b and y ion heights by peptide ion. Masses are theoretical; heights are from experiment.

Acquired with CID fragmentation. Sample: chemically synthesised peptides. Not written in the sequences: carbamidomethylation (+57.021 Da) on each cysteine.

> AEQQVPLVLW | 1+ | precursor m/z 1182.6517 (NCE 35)
556.27,120 "b5"
627.39,680 "y5"
726.45,40 "y6"
766.41,150 "b7"
854.51,20 "y7"
865.48,960 "b8"
978.56,1000 "b9"
982.57,30 "y8"

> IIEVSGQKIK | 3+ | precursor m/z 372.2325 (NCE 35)
227.18,90 "b2"
330.71,10 "y6++"
380.24,30 "y7++"
444.76,1000 "y8++"
484.79,10 "b9++"
501.30,240 "y9++"
660.40,20 "y6"

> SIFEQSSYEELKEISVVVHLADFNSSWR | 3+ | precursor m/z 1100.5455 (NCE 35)
348.19,30 "b3"
361.20,20 "y2"
398.69,10 "y6++"
448.23,20 "y3"
456.20,10 "y7++"
477.23,40 "b4"
535.26,30 "y4"
605.29,30 "b5"
616.79,200 "y10++"
649.31,70 "y5"
666.33,80 "y11++"
692.33,40 "b6"
715.86,90 "y12++"
765.40,60 "y13++"
779.36,40 "b7"
785.87,60 "b13++"
796.37,860 "y6"
808.91,60 "y14++"
842.41,20 "b14++"
865.45,90 "y15++"
885.93,40 "b15++"
911.40,350 "y7"
929.98,80 "y16++"
935.46,110 "b16++"
942.42,130 "b8"
982.44,1000 "y8"
984.99,200 "b17++"
994.02,90 "y17++"
1034.53,450 "b18++"
1050.57,170 "y18++"
1071.46,70 "b9"
1103.06,60 "b19++"
1115.09,50 "y19++"
1159.60,540 "b20++"
1179.61,270 "y20++"
1195.12,230 "b21++"
1200.51,50 "b10"
1232.58,660 "y10"
1252.63,500 "b22++"
1261.14,330 "y21++"
1304.66,430 "y22++"
1313.59,100 "b11"
1326.17,30 "b23++"
1331.65,380 "y11"
1348.17,700 "y23++"
1412.20,250 "y24++"
1426.70,30 "b25++"
1430.72,160 "y12"
1441.68,30 "b12"
1470.22,60 "b26++"
1476.72,190 "y25++"
1529.79,40 "y13"
1550.26,250 "y26++"
1563.26,20 "b27++"
1570.73,70 "b13"
1616.82,90 "y14"
1683.81,70 "b14"
1729.90,20 "y15"
1770.84,20 "b15"
1858.94,20 "y16"
1869.91,20 "b16"
1968.98,50 "b17"

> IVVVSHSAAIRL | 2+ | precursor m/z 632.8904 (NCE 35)
213.16,130 "b2"
288.20,90 "y2"
312.23,190 "b3"
315.70,10 "y6++"
384.23,90 "y7++"
401.29,70 "y3"
411.30,60 "b4"
427.75,170 "y8++"
472.32,100 "y4"
477.28,260 "y9++"
489.29,10 "b10++"
498.33,30 "b5"
526.81,1000 "y10++"
543.36,180 "y5"
567.34,330 "b11++"
576.35,360 "y11++"
722.42,80 "b7"
767.45,360 "y7"
793.46,60 "b8"
854.48,690 "y8"
864.49,90 "b9"
953.55,300 "y9"
977.58,100 "b10"
1052.62,220 "y10"
1133.68,10 "b11"

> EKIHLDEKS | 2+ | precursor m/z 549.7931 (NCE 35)
234.14,69 "y2"
239.61,379 "y4++"
258.14,103 "b2"
363.19,517 "y3"
368.70,34 "b6++"
371.23,241 "b3"
421.22,172 "y7++"
433.22,207 "b7++"
478.21,483 "y4"
485.27,483 "y8++"
497.27,1000 "b8++"
508.29,276 "b4"
591.30,172 "y5"
621.37,172 "b5"
728.36,379 "y6"
736.40,828 "b6"
841.44,241 "y7"
865.44,138 "b7"

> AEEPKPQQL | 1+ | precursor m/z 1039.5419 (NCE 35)
485.27,390 "y4"
555.28,40 "b5"
613.37,50 "y5"
652.33,10 "b6"
710.42,1000 "y6"
780.39,50 "b7"
839.46,120 "y7"
908.45,100 "b8"

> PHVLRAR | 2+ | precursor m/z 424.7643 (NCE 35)
175.12,230 "y1"
224.14,10 "b4++"
235.12,1000 "b2"
246.16,120 "y2"
258.17,30 "y4++"
302.19,30 "b5++"
307.71,200 "y5++"
334.19,190 "b3"
337.71,70 "b6++"
376.24,820 "y6++"
402.26,280 "y3"
447.27,50 "b4"
515.34,340 "y4"
603.37,140 "b5"
614.41,480 "y5"
674.41,230 "b6"
751.47,50 "y6"

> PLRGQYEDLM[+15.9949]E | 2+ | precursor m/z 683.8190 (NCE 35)
276.67,30 "b5++"
295.10,170 "y2"
367.25,50 "b3"
408.18,140 "y3"
422.72,20 "b7++"
424.27,30 "b4"
480.23,90 "b8++"
523.21,70 "y4"
536.77,170 "b9++"
552.33,110 "b5"
578.75,110 "y9++"
610.29,530 "b10++"
635.29,90 "y10++"
652.25,1000 "y5"
715.39,80 "b6"
815.31,60 "y6"
844.43,170 "b7"
943.37,20 "y7"
959.46,300 "b8"
1000.39,40 "y8"
1072.54,330 "b9"
1156.49,40 "y9"
1219.58,10 "b10"

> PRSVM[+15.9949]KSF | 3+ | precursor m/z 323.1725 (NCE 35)
166.09,500 "y1"
171.10,250 "b3++"
220.63,500 "b4++"
253.12,250 "y2"
254.16,417 "b2"
264.63,83 "y4++"
294.15,250 "b5++"
314.16,167 "y5++"
341.19,417 "b3"
358.20,1000 "b6++"
381.21,333 "y3"
401.72,667 "b7++"
435.73,1000 "y7++"
440.26,333 "b4"
528.25,833 "y4"
587.30,333 "b5"

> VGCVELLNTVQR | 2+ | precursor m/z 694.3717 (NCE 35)
303.18,159 "y2"
317.13,130 "b3"
402.25,174 "y3"
416.20,116 "b4"
486.78,14 "y8++"
503.29,348 "y4"
536.31,43 "y9++"
545.24,145 "b5"
616.33,203 "y10++"
617.34,1000 "y5"
644.84,116 "y11++"
658.32,507 "b6"
730.42,696 "y6"
771.41,478 "b7"
843.50,464 "y7"
885.45,87 "b8"
972.55,710 "y8"
986.50,87 "b9"
1071.62,203 "y9"
1085.57,101 "b10"
1213.62,159 "b11"

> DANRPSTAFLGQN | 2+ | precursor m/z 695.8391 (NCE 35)
261.12,50 "y2"
301.11,130 "b3"
318.14,200 "y3"
431.22,250 "y4"
457.22,330 "b4"
480.73,70 "b9++"
537.27,350 "b10++"
554.27,10 "b5"
565.78,170 "b11++"
578.29,290 "y5"
602.81,90 "y11++"
629.81,680 "b12++"
638.33,130 "y12++"
641.30,80 "b6"
649.33,100 "y6"
742.35,150 "b7"
750.38,50 "y7"
813.38,460 "b8"
837.41,10 "y8"
934.46,320 "y9"
960.45,730 "b9"
1073.54,1000 "b10"
1090.56,30 "y10"
1130.56,140 "b11"
1258.62,40 "b12"

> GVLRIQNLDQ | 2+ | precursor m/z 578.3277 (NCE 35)
262.10,470 "y2"
270.18,20 "b3"
375.19,170 "y3"
391.24,20 "b7++"
426.28,180 "b4"
447.78,70 "b8++"
489.23,490 "y4"
500.28,100 "y8++"
505.29,240 "b9++"
539.37,190 "b5"
617.29,120 "y5"
667.42,800 "b6"
730.37,140 "y6"
781.47,340 "b7"
886.47,50 "y7"
894.55,1000 "b8"
999.56,40 "y8"
1009.58,860 "b9"